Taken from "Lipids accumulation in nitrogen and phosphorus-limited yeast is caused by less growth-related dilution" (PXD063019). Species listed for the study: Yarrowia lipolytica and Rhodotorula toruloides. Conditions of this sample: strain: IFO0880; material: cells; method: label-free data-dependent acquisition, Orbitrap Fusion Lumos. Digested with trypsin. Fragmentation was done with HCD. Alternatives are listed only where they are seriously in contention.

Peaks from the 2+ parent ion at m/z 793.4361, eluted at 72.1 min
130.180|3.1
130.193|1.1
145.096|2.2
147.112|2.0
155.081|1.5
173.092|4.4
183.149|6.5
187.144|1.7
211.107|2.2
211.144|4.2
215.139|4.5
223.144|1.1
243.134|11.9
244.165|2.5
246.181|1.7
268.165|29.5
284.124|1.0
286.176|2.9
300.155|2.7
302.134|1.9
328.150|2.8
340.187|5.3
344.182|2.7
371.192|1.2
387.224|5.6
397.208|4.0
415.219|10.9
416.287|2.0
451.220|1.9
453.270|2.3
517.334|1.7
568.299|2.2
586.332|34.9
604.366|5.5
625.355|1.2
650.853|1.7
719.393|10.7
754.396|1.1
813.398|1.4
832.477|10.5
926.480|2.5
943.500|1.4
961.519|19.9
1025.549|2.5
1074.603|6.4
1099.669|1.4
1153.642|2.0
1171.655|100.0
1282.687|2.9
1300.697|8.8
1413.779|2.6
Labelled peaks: 147.112: y1, 246.181: y2, 416.287: y4, 517.334: y5, 604.366: y6, 719.393: y7, 832.477: y8, 961.519: y9, 1074.603: y10, 1171.655: y11, 586.332: y11 2+, 1300.697: y12, 650.853: y12 2+, 1413.779: y13, 173.092: b2, 286.176: b3, 415.219: b4, 625.355: b6, 754.396: b7, 943.500: y9-H2O, 1153.642: y11-H2O, 1282.687: y12-H2O, 155.081: b2-H2O, 268.165: b3-H2O, 397.208: b4-H2O, 145.096: a2, 387.224: a4, 183.149: internal PI-CO, 187.144: internal TL-CO, 211.144: internal PI, 215.139: internal TL, 243.134: internal LE, 340.187: internal LEP, 344.182: internal TLE, 453.270: internal LEPI, 568.299: internal PIEID
Suggested sequence: ATLEPIEIDSTGLVK, probability 99%
Error: -2.1 ppm
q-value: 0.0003
Protein match: Putative Phosphoadenylyl-sulfate reductase Thioredoxin (FGENESH: predicted gene_17.186, A0A0K3CRW2)
Residues: 168-182
Order taken from the database: A1-T2, G12-L13